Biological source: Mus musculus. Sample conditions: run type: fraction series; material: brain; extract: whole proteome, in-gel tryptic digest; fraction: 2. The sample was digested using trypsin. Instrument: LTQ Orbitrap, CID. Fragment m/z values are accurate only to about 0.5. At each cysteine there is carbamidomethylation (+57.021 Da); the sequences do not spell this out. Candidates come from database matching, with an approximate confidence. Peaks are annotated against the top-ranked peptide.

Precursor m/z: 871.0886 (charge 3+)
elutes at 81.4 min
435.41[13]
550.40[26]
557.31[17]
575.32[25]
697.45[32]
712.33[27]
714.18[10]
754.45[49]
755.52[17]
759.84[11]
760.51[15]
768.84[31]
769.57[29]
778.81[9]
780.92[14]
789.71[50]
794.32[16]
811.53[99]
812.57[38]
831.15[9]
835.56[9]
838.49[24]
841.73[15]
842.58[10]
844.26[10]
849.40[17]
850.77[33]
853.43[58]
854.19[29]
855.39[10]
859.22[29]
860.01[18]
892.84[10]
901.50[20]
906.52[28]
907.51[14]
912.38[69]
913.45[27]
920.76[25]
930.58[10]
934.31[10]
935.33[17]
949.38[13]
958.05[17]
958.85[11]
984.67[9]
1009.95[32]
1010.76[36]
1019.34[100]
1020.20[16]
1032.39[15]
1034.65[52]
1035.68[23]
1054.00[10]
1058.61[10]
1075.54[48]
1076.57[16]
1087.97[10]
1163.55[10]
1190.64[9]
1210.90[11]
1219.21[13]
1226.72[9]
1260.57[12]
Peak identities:
* 435.41 = y3
* 550.40 = y4
* 697.45 = y5
* 754.45 = y6
* 811.53 = y7
* 912.38 = y8
* 1075.54 = y9
* 789.71 = y13^2+
* 853.43 = y14^2+
* 935.33 = y15^2+
* 1019.34 = y17^2+
* 575.32 = b5
* 906.52 = b8
* 1034.65 = b9
* 1260.57 = b11
* 712.33 = b12^2+
* 768.84 = b13^2+
* 850.77 = b14^2+
* 958.05 = b17^2+
* 1219.21 = b21^2+
* 1058.61 = y9-NH3
* 557.31 = b5-H2O
* 755.52 = y6 isotope
* 812.57 = y7 isotope
* 907.51 = b8 isotope
* 913.45 = y8 isotope
* 1035.68 = b9 isotope
* 1076.57 = y9 isotope
Interpretation: TLTMQPAYQPEYLYTGGFDFLR - near certain, 99%
Modified residues: none | Backbone bonds with an ion: 14 of 21 | Protein: Protein furry homolog (Fry, E9Q8I9) | Location: 1721-1742 | Order not fixed by the main ion series: T1-Q5, P6-A7, P10-E11, F20-L21